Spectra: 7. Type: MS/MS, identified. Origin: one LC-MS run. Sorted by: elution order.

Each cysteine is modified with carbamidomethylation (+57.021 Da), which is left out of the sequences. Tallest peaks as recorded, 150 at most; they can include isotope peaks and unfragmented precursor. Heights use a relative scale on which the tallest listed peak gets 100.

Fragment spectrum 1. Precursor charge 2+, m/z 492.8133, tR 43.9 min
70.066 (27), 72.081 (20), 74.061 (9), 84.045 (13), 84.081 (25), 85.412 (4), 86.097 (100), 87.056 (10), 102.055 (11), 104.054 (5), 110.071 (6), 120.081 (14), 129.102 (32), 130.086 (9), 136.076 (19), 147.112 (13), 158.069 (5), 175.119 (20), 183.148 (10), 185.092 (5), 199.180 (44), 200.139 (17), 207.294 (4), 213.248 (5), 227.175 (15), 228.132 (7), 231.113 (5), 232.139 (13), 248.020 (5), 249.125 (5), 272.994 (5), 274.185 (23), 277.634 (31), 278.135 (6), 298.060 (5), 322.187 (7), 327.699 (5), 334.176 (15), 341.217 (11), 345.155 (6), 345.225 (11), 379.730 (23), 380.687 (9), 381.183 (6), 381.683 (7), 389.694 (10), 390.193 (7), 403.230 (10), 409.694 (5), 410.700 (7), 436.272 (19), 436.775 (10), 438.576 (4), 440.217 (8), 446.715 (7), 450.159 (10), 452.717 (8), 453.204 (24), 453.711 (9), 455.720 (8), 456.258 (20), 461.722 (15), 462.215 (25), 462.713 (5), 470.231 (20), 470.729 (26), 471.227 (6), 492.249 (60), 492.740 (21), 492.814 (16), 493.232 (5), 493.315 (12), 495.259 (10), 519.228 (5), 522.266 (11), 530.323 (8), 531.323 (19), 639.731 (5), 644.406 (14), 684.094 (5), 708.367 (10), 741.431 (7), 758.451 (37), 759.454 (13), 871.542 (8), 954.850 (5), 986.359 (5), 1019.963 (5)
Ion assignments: 175.119 y1 +R | 274.185 y2 +V | 403.230 y3 +E | 531.323 y4 +K | 644.406 y5 +L | 758.451 y6 +N | 379.730 y6++ | 871.542 y7 +I | 436.272 y7++ | 227.175 b2 +II | 341.217 b3 +N | 741.431 y6-NH3 | 199.180 a2 | 492.814 prec++ | 72.081 immonium V | 84.045 immonium E-H2O | 84.081 immonium K-NH3 | 86.097 immonium L/I | 87.056 immonium N | 102.055 immonium E | 436.775 y7++ 13C | 493.315 prec++ 13C | 759.454 y6 13C
Suggested sequence: IINLKEVR
Confidence: 99%
Runners-up: none close
Share of listed intensity explained: 40% | Precursor neutral mass: 983.612 Da

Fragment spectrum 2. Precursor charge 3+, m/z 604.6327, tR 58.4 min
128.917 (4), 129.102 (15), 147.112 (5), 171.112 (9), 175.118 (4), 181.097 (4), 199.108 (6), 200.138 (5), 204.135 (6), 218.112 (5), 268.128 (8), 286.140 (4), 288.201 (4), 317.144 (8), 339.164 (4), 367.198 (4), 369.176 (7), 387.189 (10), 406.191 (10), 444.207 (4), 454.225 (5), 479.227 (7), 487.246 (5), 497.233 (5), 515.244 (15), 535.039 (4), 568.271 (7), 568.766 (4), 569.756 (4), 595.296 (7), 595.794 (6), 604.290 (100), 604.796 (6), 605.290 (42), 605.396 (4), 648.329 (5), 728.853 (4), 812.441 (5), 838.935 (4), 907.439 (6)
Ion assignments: 147.112 y1 +K | 204.135 y2 +G | 367.198 y3 +Y | 812.441 y7 | 728.853 y13++ | 171.112 b2 +LG | 129.102 y1-H2O | 339.164 b4-NH3
Suggested sequence: LGANIEATDDGM[Oxidation]KIYGK
Confidence: 90%
Runners-up: none close
Share of listed intensity explained: 14% | Precursor neutral mass: 1810.876 Da

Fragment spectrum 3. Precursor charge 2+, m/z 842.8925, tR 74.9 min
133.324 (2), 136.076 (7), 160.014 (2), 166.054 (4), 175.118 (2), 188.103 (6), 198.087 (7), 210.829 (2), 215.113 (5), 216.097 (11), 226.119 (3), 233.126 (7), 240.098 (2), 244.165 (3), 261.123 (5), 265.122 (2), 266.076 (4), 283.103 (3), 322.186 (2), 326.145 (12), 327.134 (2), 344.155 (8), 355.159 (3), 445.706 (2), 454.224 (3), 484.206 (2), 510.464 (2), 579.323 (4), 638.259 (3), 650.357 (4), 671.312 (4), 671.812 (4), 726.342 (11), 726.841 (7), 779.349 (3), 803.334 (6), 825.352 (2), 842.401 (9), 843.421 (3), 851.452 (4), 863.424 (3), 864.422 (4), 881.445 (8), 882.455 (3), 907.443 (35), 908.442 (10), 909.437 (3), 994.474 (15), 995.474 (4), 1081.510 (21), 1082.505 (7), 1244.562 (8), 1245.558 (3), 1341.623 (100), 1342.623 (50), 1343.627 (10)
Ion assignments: 175.118 y1 +R | 322.186 y2 +F | 579.323 y5 +GSI | 650.357 y6 +A | 907.443 y8 +PC | 454.224 y8++ | 994.474 y9 +S | 1081.510 y10 +S | 1244.562 y11 +Y | 1341.623 y12 +P | 671.312 y12++ | 216.097 b2 +NT | 344.155 b3 +Q | 726.342 y13-H2O++ | 198.087 b2-H2O | 326.145 b3-H2O | 188.103 a2 | 226.119 QP internal | 233.126 PY-CO internal | 261.123 PY internal | 136.076 immonium Y | 671.812 y12++ 13C | 726.841 y13-H2O++ 13C | 908.442 y8 13C | 995.474 y9 13C | 1082.505 y10 13C | 1245.558 y11 13C | 1342.623 y12 13C | 1343.627 y12 13C2
Suggested sequence: NTQPYSSPCAGSIFR
Confidence: 99%
Runners-up: none close
Share of listed intensity explained: 80% | Precursor neutral mass: 1683.770 Da

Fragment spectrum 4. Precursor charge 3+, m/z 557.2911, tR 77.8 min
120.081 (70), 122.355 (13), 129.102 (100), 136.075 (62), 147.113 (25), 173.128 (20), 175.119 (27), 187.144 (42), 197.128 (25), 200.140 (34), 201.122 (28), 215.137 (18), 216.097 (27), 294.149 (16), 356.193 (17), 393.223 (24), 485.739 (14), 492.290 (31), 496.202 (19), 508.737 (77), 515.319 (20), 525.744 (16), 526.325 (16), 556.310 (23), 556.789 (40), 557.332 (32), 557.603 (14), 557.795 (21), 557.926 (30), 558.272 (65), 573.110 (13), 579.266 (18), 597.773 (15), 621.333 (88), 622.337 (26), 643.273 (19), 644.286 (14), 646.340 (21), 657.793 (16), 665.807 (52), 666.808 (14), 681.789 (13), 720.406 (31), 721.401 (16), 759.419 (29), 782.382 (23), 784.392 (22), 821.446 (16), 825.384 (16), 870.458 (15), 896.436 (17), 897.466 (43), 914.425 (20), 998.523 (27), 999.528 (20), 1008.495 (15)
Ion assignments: 175.119 y1 +R | 393.223 y3 +AF | 492.290 y4 +V | 621.333 y5 +E | 720.406 y6 +V | 821.446 y7 +T | 216.097 b2 +TN | 120.081 immonium F | 622.337 y5 13C
Suggested sequence: TNTAKFDATVEVAFR
Confidence: 99%
Runners-up: none close
Share of listed intensity explained: 21% | Precursor neutral mass: 1668.851 Da

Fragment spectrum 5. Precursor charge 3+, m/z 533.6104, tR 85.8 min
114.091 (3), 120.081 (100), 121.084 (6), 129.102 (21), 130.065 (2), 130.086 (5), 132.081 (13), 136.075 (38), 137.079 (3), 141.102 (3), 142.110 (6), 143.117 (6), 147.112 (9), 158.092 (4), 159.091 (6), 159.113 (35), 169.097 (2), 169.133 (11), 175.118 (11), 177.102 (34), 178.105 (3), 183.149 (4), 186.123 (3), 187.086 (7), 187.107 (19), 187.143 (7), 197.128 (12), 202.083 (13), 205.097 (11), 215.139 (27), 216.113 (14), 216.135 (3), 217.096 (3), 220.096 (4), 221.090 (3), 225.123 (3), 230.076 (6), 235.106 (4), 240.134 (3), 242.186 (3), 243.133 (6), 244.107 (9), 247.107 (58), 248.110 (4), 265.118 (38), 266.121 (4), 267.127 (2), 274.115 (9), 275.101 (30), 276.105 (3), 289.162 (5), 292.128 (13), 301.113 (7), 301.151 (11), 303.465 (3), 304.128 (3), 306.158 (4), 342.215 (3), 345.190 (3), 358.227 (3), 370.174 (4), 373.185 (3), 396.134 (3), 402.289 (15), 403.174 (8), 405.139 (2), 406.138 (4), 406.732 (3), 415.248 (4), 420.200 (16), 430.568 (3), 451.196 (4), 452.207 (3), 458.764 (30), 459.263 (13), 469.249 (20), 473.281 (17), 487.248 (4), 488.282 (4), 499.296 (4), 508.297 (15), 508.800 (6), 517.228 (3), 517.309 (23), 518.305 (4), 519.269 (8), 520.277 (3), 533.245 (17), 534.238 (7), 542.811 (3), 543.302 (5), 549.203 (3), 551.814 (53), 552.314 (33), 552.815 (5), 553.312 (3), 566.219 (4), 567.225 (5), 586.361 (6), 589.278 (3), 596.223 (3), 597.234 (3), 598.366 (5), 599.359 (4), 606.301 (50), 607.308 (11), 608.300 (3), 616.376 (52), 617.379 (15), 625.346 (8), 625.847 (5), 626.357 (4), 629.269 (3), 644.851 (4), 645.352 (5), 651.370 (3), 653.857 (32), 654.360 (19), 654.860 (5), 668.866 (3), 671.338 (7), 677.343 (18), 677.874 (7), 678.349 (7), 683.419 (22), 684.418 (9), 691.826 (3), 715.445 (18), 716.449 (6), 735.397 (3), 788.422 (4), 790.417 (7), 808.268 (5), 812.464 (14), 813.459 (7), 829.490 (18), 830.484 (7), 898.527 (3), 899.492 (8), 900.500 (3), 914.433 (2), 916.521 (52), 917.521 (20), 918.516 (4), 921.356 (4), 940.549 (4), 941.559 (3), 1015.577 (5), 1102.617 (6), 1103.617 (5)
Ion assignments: 147.112 y1 +K | 517.309 y4 +DRV | 616.376 y5 +V | 715.445 y6 +V | 358.227 y6++ | 829.490 y7 +N | 415.248 y7++ | 916.521 y8 +S | 458.764 y8++ | 1015.577 y9 +V | 508.297 y9++ | 1102.617 y10 +S | 551.814 y10++ | 625.346 y11++ +F | 653.857 y12++ +G | 735.397 y13++ +Y | 129.102 y1-H2O | 130.086 y1-NH3 | 499.296 y4-H2O | 598.366 y5-H2O | 812.464 y7-NH3 | 406.732 y7-NH3++ | 899.492 y8-NH3 | 542.811 y10-H2O++ | 543.302 y10-NH3++ | 644.851 y12-H2O++ | 645.352 y12-NH3++ | 275.101 b2-H2O | 566.219 b5-H2O | 265.118 a2 | 159.113 SV-CO internal | 169.097 SV-H2O internal | 177.102 GF-CO internal | 187.107 SV internal | 202.083 SN internal | 205.097 GF internal | 217.096 FS-H2O internal | 221.090 YG internal | 235.106 FS internal | 292.128 GFS internal | 301.151 VSN internal | 120.081 immonium F | 136.075 immonium Y | 121.084 immonium F 13C | 137.079 immonium Y 13C | 178.105 GF-CO internal 13C | 266.121 a2 13C | 276.105 b2-H2O 13C | 459.263 y8++ 13C | 508.800 y9++ 13C | 552.314 y10++ 13C | 552.815 y10++ 13C2 | 553.312 y10++ 13C3 | 617.379 y5 13C | 625.847 y11++ 13C | 654.360 y12++ 13C | 654.860 y12++ 13C2 | 716.449 y6 13C | 900.500 y8-NH3 13C | 917.521 y8 13C | 1103.617 y10 13C
Suggested sequence: EYGFSVSNVVDRVK
Confidence: 99%
Runners-up: none close
Share of listed intensity explained: 58% | Precursor neutral mass: 1597.809 Da

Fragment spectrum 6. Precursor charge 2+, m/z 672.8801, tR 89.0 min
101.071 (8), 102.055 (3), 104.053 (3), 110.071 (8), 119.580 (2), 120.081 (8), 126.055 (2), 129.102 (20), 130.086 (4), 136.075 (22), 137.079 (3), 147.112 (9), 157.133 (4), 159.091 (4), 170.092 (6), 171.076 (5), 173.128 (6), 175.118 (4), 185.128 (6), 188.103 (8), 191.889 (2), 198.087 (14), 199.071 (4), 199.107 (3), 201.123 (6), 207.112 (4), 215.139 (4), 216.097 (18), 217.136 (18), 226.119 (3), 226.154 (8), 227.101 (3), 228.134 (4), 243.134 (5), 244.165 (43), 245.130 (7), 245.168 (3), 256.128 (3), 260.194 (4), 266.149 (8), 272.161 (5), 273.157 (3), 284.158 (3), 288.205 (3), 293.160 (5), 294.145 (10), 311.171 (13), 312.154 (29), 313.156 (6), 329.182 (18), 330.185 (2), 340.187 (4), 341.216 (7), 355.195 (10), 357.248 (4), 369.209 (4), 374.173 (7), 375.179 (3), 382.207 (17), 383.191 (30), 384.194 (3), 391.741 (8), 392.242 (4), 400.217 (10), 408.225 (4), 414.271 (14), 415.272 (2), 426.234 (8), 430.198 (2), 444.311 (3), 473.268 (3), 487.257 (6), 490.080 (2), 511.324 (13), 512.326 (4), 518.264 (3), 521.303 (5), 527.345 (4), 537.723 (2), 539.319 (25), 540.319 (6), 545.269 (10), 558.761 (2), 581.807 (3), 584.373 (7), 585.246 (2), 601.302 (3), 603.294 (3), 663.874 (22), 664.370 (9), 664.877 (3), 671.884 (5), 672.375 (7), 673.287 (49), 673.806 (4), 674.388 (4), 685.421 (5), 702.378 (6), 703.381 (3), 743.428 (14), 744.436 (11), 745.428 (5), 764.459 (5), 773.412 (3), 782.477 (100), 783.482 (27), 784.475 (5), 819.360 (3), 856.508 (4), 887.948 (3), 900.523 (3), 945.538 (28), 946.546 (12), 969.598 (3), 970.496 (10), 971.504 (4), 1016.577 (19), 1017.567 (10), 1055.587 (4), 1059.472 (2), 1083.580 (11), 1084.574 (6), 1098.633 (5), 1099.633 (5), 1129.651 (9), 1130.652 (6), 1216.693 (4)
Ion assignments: 147.112 y1 +K | 244.165 y2 +P | 357.248 y3 +L | 414.271 y4 +G | 527.345 y5 +I | 584.373 y6 +G | 685.421 y7 +T | 782.477 y8 +P | 391.741 y8++ | 945.538 y9 +Y | 473.268 y9++ | 1016.577 y10 +A | 1129.651 y11 +L | 1216.693 y12 +S | 216.097 b2 +QS | 329.182 b3 +L | 400.217 b4 +A | 129.102 y1-H2O | 130.086 y1-NH3 | 226.154 y2-H2O | 764.459 y8-H2O | 198.087 b2-H2O | 199.071 b2-NH3 | 311.171 b3-H2O | 312.154 b3-NH3 | 382.207 b4-H2O | 383.191 b4-NH3 | 545.269 b5-H2O | 970.496 b10-H2O | 1083.580 b11-H2O | 101.071 a1 | 188.103 a2 | 663.874 prec-H2O++ | 157.133 LA-CO internal | 173.128 SL-CO internal | 185.128 LA internal | 199.107 PT internal | 201.123 SL internal | 228.134 GIG internal | 256.128 PTG internal | 272.161 SLA internal | 341.216 GIGL internal | 369.209 PTGI internal | 426.234 PTGIG internal | 539.319 PTGIGL internal | 136.075 immonium Y | 137.079 immonium Y 13C | 245.168 y2 13C | 313.156 b3-NH3 13C | 330.185 b3 13C | 384.194 b4-NH3 13C | 392.242 y8++ 13C | 415.272 y4 13C | 540.319 PTGIGL internal 13C | 664.370 prec-H2O++ 13C | 664.877 prec-H2O++ 13C2 | 783.482 y8 13C | 946.546 y9 13C | 971.504 b10-H2O 13C | 1084.574 b11-H2O 13C | 1130.652 y11 13C
Suggested sequence: QSLAYPTGIGLPK
Confidence: 99%
Runners-up: none close
Share of listed intensity explained: 66% | Precursor neutral mass: 1343.746 Da
Likely interfering peptide: MLELLPEIKEK (2+, m/z 671.88): 245.130 b2 | 374.173 b3 | 487.257 b4 | 743.428 y6 | 856.508 y7 | 969.598 y8 | 1098.633 y9

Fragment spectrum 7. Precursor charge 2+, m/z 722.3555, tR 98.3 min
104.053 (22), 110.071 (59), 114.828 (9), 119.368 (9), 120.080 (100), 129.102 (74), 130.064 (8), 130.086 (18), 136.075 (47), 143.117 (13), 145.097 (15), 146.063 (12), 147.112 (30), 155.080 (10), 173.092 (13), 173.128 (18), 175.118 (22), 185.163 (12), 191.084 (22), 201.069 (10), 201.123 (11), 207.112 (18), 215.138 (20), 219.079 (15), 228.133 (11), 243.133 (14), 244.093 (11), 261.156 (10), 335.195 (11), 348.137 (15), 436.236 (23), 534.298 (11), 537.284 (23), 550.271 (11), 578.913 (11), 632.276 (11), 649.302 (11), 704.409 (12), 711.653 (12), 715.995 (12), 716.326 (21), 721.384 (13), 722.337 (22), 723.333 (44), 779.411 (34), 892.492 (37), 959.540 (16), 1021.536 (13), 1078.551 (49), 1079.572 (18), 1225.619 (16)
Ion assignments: 147.112 y1 +K | 335.195 y3 +ST | 436.236 y4 +T | 537.284 y5 +T | 779.411 y7 +EL | 892.492 y8 +L | 1021.536 y9 +E | 1078.551 y10 +G | 1225.619 y11 +F | 219.079 b2 +MS | 129.102 y1-H2O | 130.086 y1-NH3 | 201.069 b2-H2O | 348.137 b3-H2O | 191.084 a2 | 215.138 LT internal | 243.133 EL internal | 104.053 immonium M | 120.080 immonium F
Suggested sequence: MSFGELELTTSTK
Confidence: 99%
Runners-up: none close
Share of listed intensity explained: 51% | Precursor neutral mass: 1442.696 Da

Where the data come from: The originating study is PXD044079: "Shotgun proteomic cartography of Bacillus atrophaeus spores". Organism of origin: Bacillus atrophaeus ATCC 9372. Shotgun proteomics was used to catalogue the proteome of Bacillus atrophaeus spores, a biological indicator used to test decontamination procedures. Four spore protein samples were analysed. Conditions of this sample: strain: ATCC 9372; material: spores; extract: SDS-PAGE single band, trypsin digest. Digestion was done with trypsin. Source instrument: Q Exactive HF.